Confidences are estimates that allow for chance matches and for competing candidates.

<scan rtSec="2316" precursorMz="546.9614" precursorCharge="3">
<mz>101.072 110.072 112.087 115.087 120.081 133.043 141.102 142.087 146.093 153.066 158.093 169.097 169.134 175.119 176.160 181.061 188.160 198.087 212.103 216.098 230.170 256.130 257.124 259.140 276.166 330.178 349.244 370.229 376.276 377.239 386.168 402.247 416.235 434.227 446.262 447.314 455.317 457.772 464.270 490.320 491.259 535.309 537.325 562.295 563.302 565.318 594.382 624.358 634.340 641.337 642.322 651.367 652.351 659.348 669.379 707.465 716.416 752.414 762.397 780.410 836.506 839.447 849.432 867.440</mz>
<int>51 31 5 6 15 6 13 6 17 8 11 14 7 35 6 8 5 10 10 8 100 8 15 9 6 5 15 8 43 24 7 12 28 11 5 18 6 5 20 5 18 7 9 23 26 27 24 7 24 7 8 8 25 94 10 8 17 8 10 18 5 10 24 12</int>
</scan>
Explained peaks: 101.072 = immonium Q, 112.087 = immonium R-NH3, 120.081 = immonium F, 141.102 = internal PA-CO, 158.093 = y1-NH3+, 169.097 = internal PA, 175.119 = y1+, 198.087 = internal SQ-H2O, 216.098 = internal SQ, 230.170 = cleaved tag, 256.130 = internal PAS, 259.140 = y2-NH3+, 276.166 = y2+, 330.178 = y6++, 349.244 = a1+, 377.239 = b1+, 446.262 = b2-H2O+, 464.270 = b2+, 491.259 = y4+, 537.325 = a3+, 562.295 = y5+, 565.318 = b3+, 624.358 = a4+, 634.340 = b4-H2O+, 641.337 = y6-H2O+, 642.322 = y6-NH3+, 652.351 = b4+, 659.348 = y6+, 752.414 = a5+, 762.397 = b5-H2O+, 780.410 = b5+, 839.447 = a6+, 849.432 = b6-H2O+, 867.440 = b6+
Putative IDs:
  [+229.1629]-FSTSQSLPASQTR | 0.99
Formula: C67[13C]4H116N19[15N]O24 | Monoisotopic mass: 1637.8576 Da | Error: +2.9 ppm | Intensity explained: 65% | Bonds covered: 11 of 12 | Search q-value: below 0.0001 | Neutral mass: 1637.862 Da

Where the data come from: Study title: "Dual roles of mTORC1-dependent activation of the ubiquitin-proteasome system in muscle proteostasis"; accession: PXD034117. Sample source (organism): Mus musculus. Sample details: material: skeletal muscle. The proteins had been digested by trypsin. Instrument | Q Exactive HF.